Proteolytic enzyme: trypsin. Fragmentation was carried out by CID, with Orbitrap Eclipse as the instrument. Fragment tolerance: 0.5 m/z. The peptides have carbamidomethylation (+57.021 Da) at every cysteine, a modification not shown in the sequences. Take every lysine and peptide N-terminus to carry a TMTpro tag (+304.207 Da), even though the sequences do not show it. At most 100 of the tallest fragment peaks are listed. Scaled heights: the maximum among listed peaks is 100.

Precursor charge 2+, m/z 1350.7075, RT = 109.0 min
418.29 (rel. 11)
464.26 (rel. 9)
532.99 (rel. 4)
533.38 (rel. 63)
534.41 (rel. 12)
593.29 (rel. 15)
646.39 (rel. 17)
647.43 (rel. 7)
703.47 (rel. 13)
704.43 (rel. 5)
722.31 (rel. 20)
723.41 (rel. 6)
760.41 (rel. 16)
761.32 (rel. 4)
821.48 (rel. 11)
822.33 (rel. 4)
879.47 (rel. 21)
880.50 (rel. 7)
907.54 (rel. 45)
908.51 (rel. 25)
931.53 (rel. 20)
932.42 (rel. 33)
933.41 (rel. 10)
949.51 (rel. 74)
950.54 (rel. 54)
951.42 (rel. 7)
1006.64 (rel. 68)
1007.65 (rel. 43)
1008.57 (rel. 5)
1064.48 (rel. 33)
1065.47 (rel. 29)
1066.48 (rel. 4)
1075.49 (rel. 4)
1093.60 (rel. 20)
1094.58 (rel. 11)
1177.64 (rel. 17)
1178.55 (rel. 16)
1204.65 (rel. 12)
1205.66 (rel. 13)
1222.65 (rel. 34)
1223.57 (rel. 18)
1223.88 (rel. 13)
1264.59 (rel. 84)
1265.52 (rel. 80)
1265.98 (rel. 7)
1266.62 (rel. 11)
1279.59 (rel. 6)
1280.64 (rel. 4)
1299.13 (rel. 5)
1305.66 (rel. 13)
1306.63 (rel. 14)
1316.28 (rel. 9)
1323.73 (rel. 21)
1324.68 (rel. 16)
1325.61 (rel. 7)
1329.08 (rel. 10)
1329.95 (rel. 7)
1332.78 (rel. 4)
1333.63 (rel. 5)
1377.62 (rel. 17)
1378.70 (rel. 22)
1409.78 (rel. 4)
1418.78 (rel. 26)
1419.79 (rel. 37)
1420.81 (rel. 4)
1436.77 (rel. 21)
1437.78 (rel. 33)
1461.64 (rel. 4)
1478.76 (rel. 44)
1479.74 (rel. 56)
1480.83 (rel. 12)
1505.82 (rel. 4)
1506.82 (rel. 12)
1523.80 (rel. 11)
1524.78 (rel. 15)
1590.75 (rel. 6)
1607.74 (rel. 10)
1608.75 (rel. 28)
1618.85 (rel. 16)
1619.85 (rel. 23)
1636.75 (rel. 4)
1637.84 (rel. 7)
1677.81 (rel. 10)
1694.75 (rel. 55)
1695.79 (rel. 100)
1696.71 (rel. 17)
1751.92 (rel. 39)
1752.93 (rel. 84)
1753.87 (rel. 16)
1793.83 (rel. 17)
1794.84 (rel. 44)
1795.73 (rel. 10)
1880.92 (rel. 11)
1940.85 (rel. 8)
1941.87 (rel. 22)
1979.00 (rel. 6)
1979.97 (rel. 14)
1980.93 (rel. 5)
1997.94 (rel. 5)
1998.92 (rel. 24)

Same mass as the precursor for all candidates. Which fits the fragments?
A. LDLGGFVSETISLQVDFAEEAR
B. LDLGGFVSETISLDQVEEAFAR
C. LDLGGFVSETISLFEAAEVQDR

The answer is B.

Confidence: 99%
Peak assignments:
1264.59 → y11
1265.52 → y11 isotope
949.51 → y8
1006.64 → b7
533.38 → b2
1694.75 → y15
950.54 → y8 isotope
907.54 → b6
1478.76 → y13
1007.65 → b7 isotope
1751.92 → b14
1222.65 → b9
1064.48 → y9
932.42 → y8-NH3
1418.78 → b11-H2O
908.51 → b6 isotope
1323.73 → b10
1436.77 → b11
879.47 → a6
1093.60 → b8
722.31 → y6
931.53 → y8-H2O
1223.57 → b9 isotope
1377.62 → y12
1793.83 → y16
1177.64 → y10
646.39 → b3
1178.55 → y10 isotope
1324.68 → b10 isotope
1618.85 → b13-H2O
760.41 → b5
593.29 → y5
1979.97 → y18-H2O
1205.66 → b9-NH3
1305.66 → b10-H2O
703.47 → b4
534.41 → b2 isotope
1204.65 → b9-H2O
1523.80 → b12
821.48 → y7
1094.58 → b8 isotope
418.29 → b1
933.41 → y8-NH3 isotope
1677.81 → y15-NH3
1607.74 → y14
464.26 → y4
1940.85 → y17
647.43 → b3 isotope
1979.00 → b16
723.41 → y6 isotope
1590.75 → y14-NH3
1997.94 → y18
761.32 → b5 isotope
822.33 → y7 isotope
1505.82 → b12-H2O
1461.64 → y13-NH3